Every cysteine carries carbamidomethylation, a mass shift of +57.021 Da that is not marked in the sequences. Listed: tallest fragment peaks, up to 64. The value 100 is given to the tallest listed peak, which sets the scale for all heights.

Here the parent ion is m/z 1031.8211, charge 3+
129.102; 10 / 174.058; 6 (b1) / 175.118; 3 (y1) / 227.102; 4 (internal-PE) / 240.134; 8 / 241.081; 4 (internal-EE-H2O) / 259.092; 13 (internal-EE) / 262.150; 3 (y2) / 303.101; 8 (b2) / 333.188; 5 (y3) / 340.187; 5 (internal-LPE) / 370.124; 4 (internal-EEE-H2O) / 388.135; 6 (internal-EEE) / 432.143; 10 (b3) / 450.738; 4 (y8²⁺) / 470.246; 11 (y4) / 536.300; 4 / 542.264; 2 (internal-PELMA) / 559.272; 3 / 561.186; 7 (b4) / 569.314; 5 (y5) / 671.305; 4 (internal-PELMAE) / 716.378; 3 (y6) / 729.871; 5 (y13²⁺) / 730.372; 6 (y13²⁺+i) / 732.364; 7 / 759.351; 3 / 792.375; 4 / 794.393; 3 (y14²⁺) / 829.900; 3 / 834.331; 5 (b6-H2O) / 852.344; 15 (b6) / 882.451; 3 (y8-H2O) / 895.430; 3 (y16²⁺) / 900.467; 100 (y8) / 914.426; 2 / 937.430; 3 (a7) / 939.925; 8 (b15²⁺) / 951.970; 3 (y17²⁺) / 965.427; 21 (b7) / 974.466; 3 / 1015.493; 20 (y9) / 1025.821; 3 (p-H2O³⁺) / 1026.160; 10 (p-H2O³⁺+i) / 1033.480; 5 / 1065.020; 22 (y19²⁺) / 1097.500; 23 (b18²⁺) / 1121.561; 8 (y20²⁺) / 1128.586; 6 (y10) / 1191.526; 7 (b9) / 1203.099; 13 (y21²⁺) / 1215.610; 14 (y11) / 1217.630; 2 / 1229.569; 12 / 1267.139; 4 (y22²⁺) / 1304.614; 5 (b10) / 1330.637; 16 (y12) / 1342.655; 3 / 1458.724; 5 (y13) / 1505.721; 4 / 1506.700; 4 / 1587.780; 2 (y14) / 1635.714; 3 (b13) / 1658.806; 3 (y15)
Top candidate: [Acetyl]-MEEEKYLPELMAEKDSLDPSFVHASR (prob. 0.99)
Chemical formula: C135H209N33O46S2 | Calculated monoisotopic mass: 3092.4471 Da | Mass error: -1.8 ppm | Intensity explained: 85% | From protein: KH domain-containing, RNA-binding, signal transduction-associated protein 2 (KHDRBS2, Q5VWX1) | Species: Homo sapiens | Neutral mass: 3092.441 Da | Order not fixed by the main ion series: P8-E9, P19-S20

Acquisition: Source organism: Homo sapiens. Digestion of the proteins employed trypsin. Ions fragmented via HCD.